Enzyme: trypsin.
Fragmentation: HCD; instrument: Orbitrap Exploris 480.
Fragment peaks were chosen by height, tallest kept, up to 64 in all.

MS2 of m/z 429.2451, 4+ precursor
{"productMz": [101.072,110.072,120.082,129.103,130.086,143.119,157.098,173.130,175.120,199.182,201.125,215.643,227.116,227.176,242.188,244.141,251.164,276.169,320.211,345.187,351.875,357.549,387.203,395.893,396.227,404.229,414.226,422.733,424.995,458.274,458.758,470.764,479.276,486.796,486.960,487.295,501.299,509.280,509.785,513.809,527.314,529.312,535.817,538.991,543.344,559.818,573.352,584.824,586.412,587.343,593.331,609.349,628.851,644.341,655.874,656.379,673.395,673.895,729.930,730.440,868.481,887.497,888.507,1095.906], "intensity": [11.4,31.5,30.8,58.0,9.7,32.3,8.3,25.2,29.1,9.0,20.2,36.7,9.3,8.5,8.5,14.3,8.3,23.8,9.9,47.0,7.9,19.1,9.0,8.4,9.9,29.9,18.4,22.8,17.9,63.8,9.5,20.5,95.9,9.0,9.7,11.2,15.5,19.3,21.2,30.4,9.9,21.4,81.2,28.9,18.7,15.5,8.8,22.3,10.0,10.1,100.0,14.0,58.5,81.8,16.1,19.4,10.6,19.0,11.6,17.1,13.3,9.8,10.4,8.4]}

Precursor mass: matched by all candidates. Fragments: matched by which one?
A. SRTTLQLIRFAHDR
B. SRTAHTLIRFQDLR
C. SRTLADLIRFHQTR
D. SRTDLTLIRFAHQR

Select C (SRTLADLIRFHQTR). Count the b and y ions that match: 3 for A, 4 for B, 18 for C and 3 for D.

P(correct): 0.99
Assigned peaks: 101.07 -> immonium Q; 110.07 -> immonium H; 120.08 -> immonium F; 175.12 -> y1; 199.18 -> internal LI-CO; 227.12 -> b2-NH3; 227.18 -> internal LI; 244.14 -> b2; 276.17 -> y2; 345.19 -> b3; 357.55 -> y8³⁺; 387.20 -> y3-NH3; 395.89 -> y9³⁺; 396.23 -> y9³⁺ M+1; 404.23 -> y3; 422.73 -> y6²⁺; 458.27 -> b4; 470.76 -> y7-NH3²⁺; 479.28 -> y7²⁺; 513.81 -> b9²⁺; 529.31 -> b5; 535.82 -> y8²⁺; 584.82 -> y9-NH3²⁺; 587.34 -> b10²⁺; 593.33 -> y9²⁺; 628.85 -> y10²⁺; 644.34 -> b6; 655.87 -> b11²⁺; 656.38 -> b11²⁺ M+1